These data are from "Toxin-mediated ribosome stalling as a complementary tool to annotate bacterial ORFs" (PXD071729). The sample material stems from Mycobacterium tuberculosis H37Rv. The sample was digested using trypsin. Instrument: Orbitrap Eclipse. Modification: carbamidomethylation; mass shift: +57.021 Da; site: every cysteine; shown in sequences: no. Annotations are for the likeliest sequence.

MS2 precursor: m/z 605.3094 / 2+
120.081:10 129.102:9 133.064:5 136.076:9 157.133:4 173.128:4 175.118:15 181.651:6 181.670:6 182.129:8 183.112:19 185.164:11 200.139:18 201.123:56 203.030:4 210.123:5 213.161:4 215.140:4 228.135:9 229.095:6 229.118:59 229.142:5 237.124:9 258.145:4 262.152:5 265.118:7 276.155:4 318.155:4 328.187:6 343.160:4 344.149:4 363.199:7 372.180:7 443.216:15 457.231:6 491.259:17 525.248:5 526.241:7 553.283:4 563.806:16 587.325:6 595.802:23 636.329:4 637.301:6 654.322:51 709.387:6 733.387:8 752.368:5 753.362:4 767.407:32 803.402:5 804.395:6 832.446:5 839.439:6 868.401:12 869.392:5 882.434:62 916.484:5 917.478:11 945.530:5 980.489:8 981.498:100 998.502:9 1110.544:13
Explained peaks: 136.076 Y immonium, 175.118 y1, 201.123 a2, 229.118 b2, 262.152 y2, 328.187 b3, 344.149 internal-EVD, 363.199 y3, 443.216 b4, 457.231 internal-EVDI, 491.259 y4, 637.301 y5-NH3, 654.322 y5, 767.407 y6, 882.434 y7, 981.498 y8, 1110.544 y9
Top candidate: VEVDIYQTSR [very high, 99%]
Mods: none
Elemental formula: C52H84N14O19
Theoretical neutral mass: 1208.6037 Da
Precursor error: +0.4 ppm
Residues whose order the peaks leave open: none